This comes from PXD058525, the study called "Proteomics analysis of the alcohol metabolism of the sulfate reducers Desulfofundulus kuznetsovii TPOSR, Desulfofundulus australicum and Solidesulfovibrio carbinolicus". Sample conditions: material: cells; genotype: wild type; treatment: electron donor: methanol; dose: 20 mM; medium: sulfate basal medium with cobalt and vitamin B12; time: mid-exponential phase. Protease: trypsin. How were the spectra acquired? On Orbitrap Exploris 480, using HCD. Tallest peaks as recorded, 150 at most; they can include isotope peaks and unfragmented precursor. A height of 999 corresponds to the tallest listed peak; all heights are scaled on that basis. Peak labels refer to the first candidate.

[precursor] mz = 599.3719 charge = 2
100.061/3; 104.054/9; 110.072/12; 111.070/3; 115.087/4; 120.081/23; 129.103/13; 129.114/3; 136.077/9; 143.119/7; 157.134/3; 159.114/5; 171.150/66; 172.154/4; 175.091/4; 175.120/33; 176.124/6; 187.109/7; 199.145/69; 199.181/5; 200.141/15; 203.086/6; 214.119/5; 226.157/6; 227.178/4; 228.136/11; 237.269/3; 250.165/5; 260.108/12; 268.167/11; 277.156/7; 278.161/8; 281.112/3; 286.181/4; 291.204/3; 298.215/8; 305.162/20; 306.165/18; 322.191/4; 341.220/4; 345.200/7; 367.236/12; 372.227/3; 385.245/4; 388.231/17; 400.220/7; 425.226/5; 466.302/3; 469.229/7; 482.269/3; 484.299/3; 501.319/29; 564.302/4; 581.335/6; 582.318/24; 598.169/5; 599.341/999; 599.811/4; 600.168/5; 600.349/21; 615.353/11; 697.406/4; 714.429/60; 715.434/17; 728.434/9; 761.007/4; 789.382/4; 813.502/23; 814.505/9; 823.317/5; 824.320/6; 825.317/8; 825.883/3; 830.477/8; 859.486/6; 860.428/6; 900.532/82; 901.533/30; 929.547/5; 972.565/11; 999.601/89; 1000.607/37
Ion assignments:
175.120 → y1
388.231 → y4
501.319 → y5
714.429 → y7
813.502 → y8
900.532 → y9
999.601 → y10
199.145 → b2
298.215 → b3
385.245 → b4
697.406 → y7-NH3
367.236 → b4-H2O
466.302 → b5-H2O
581.335 → b6-NH3
171.150 → a2
159.114 → internal VS-CO
187.109 → internal VS
214.119 → internal VN
228.136 → internal IGG
400.220 → internal VSVN
129.114 → imm(R)
172.154 → a2 13C
176.124 → y1 13C
715.434 → y7 13C
814.505 → y8 13C
901.533 → y9 13C
1000.607 → y10 13C
Candidate: VVVSVNVIGGVR, confident
Formula: C53H96N16O15
Theoretical neutral mass: 1196.7241 Da
Error: +4.3 ppm
Matched intensity: 31%
Backbone bonds with an ion: 7 of 11
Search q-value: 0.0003
Stretches of unproven order: N6-V7, G9-V11